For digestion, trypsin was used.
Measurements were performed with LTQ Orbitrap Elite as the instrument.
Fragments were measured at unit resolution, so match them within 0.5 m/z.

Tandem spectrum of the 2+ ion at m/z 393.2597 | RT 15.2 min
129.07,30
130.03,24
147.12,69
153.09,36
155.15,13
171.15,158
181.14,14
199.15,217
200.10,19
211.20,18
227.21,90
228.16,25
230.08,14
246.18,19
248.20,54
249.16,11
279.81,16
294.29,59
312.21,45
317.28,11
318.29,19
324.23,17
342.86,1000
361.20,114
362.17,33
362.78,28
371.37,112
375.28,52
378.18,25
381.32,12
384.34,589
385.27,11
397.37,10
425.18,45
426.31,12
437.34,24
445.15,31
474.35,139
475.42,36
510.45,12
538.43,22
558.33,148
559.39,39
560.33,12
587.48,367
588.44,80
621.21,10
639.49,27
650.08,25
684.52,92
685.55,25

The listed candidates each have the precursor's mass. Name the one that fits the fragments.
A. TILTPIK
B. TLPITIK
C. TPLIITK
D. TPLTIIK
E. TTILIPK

C. Matched b and y ions per candidate: 5 for A, 8 for B, 13 for C, 9 for D and 4 for E.

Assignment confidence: 99%
Identified fragments: 129.07 is y1-H2O, 147.12 is y1, 171.15 is a2, 199.15 is b2, 248.20 is y2, 312.21 is b3, 342.86 is y6^2+, 361.20 is y3, 362.17 is y3 isotope, 384.34 is parent-H2O^2+, 425.18 is b4, 426.31 is b4 isotope, 474.35 is y4, 475.42 is y4 isotope, 538.43 is b5, 587.48 is y5, 588.44 is y5 isotope, 639.49 is b6, 684.52 is y6, 685.55 is y6 isotope